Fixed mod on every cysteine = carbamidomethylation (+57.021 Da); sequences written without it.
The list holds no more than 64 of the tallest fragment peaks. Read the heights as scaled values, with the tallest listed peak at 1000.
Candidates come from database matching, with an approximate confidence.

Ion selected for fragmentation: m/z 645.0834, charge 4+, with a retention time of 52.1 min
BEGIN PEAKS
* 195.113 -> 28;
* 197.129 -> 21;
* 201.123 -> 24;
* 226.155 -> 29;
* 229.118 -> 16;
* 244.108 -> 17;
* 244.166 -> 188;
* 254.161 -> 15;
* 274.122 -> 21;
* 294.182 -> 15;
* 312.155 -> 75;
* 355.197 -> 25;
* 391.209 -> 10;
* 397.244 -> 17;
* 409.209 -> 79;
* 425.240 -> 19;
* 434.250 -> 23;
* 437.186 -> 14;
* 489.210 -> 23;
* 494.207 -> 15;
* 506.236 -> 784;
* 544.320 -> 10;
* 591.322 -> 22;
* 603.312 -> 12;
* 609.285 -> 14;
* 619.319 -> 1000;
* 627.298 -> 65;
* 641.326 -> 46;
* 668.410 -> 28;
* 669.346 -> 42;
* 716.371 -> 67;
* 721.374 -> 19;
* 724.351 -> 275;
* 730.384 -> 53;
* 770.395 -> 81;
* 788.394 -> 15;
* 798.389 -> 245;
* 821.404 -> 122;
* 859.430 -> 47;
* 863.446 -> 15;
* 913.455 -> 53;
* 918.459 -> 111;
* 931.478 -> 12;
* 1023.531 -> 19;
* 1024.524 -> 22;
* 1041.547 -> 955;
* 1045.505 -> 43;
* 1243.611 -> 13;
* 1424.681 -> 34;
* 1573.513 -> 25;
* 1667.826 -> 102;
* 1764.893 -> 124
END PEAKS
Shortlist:
  RAYDIPPPPVDISDPRFPGNEPK	secure, 99%
PTMs: none
Matched intensity: 75%
Backbone bonds with an ion: 11 of 22
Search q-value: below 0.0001
Protein match: 2,3-bisphosphoglycerate-dependent phosphoglycerate mutase (Smp_096760, G4VJD5)
Protein's organism: Schistosoma mansoni
Order not fixed by the main ion series: R1-Y3, P9-I12, S13-D14, P15-R16, P18-E21, P22-K23
What each peak is: 195.113 (PP internal) | 197.129 (PV internal) | 201.123 (IS internal) | 226.155 (y2-H2O) | 229.118 (DI internal) | 244.166 (y2) | 254.161 (PR internal) | 294.182 (PPV internal) | 312.155 (PVD internal) | 355.197 (y3-H2O) | 391.209 (b3) | 409.209 (PPVD internal) | 425.240 (PVDI internal) | 489.210 (b4-NH3) | 506.236 (b4) | 591.322 (a5) | 603.312 (PPPPVD internal) | 619.319 (b5) | 627.298 (PVDISD internal) | 641.326 (y6) | 669.346 (PRFPGN internal) | 716.371 (b6) | 788.394 (y7) | 931.478 (y17²⁺) | 1023.531 (y9-H2O) | 1024.524 (y9-NH3) | 1041.547 (y9) | 1243.611 (y11) | 1667.826 (y15) | 1764.893 (y16)

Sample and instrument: The origin of the sample is Schistosoma mansoni. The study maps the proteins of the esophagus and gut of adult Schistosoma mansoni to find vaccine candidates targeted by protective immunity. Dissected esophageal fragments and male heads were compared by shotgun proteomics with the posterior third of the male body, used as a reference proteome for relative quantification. Conditions of this sample: material: esophageal fragment; time: adult, 45 days after mouse infection. The peptides come from proteins digested with trypsin.